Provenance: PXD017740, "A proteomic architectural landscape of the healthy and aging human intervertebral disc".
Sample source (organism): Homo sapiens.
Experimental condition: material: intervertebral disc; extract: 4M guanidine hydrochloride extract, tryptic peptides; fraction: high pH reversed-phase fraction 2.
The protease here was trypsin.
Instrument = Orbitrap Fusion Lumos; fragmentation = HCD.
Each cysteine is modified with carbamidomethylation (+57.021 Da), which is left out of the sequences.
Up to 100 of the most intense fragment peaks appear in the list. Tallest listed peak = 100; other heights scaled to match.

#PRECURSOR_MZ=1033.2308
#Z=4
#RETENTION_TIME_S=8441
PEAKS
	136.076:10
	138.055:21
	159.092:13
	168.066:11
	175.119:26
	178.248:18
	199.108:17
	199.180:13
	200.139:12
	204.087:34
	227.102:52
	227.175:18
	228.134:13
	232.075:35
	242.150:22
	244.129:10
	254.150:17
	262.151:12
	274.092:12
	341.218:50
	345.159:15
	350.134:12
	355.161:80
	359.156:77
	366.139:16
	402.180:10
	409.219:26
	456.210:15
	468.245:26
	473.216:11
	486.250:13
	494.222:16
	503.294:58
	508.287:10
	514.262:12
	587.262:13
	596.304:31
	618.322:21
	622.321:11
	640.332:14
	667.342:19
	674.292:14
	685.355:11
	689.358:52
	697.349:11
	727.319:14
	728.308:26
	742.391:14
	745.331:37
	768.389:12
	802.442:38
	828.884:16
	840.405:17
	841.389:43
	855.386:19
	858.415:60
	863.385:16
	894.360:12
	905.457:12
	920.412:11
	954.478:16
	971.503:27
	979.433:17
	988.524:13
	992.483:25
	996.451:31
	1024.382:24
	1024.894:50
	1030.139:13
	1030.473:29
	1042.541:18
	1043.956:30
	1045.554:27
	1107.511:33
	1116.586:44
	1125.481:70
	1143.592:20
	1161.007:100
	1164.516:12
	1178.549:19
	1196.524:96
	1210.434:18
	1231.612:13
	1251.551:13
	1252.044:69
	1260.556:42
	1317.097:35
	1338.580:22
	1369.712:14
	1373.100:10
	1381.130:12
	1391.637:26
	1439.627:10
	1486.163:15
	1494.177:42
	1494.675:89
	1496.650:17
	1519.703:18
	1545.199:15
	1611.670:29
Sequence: ACLQNSAIIATPEQLQAAYED[Dehydrated]GFHQCDAGWLADQTVR (prob. 85%)
Theoretical neutral mass: 4128.9058 Da; Share of listed intensity explained: 68%; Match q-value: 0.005; From protein: Aggrecan core protein (ACAN, P16112); Residues: 174-210; Observed mass: 4128.894 Da; Order taken from the database: A1-C2, P12-E13, D21-F23, Q34-V36
Annotated peaks: 175.119 (y1) | 503.294 (y4) | 618.322 (y5) | 689.358 (y6) | 802.442 (y7) | 988.524 (y8) | 1045.554 (y9) | 1116.586 (y10) | 1231.612 (y11) | 1391.637 (y12) | 1519.703 (y13) | 828.884 (y14++) | 979.433 (y17++) | 1043.956 (y18++) | 1125.481 (y19++) | 1161.007 (y20++) | 1196.524 (y21++) | 1260.556 (y22++) | 1317.097 (y23++) | 1381.130 (y24++) | 1494.177 (y26++) | 996.451 (y26+++) | 1030.139 (y27+++) | 232.075 (b2) | 345.159 (b3) | 473.216 (b4) | 587.262 (b5) | 674.292 (b6) | 745.331 (b7) | 858.415 (b8) | 971.503 (b9) | 1042.541 (b10) | 1143.592 (b11) | 486.250 (y8-NH3++) | 1251.551 (y22-H2O++) | 1252.044 (y22-NH3++) | 727.319 (b7-H2O) | 728.308 (b7-NH3) | 840.405 (b8-H2O) | 841.389 (b8-NH3) | 954.478 (b9-NH3) | 199.108 (internal TP) | 199.180 (internal II-CO) | 227.102 (internal PE) | 227.175 (internal II) | 242.150 (internal LQ) | 355.161 (internal PEQ) | 402.180 (internal CLQ) | 456.210 (internal TPEQ) | 468.245 (internal PEQL) | 596.304 (internal PEQLQ) | 667.342 (internal PEQLQA) | 136.076 (imm Y) | 159.092 (imm W) | 1030.473 (y27+++ isotope) | 1494.675 (y26++ isotope)